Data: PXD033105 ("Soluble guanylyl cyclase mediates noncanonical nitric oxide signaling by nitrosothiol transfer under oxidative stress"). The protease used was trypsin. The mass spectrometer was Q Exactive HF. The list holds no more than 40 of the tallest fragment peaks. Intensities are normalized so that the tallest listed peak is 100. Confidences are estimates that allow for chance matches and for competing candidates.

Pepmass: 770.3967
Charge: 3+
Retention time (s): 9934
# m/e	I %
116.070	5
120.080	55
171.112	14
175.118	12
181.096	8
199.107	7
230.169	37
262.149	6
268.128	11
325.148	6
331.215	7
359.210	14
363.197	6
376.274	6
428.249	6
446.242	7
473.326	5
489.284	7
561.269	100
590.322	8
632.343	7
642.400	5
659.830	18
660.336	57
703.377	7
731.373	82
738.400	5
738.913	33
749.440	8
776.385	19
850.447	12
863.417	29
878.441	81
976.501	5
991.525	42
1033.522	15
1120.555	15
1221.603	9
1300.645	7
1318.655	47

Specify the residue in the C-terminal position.
Arginine, symbol R.

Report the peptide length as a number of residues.
Number of residues: 20.

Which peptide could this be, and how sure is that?
[TMT6plex]-ESDVAFIPTSGLSGENLTSR
Confidence: 0.99
Lower-ranked matches: none in contention

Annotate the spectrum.
175.118,y1
262.149,y2
363.197,y3
590.322,y5
776.385,y7
863.417,y8
976.501,y9
1033.522,y10
1120.555,y11
1221.603,y12
1318.655,y13
659.830,y13 2+
359.210,b1
446.242,b2
561.269,b3
660.336,b4
731.373,b5
878.441,b6
991.525,b7
1300.645,y13-H2O
331.215,a1
632.343,a4
703.377,a5
850.447,a6
171.112,internal VA
181.096,internal PT-H2O
199.107,internal PT
120.080,imm(F)
230.169,whole tag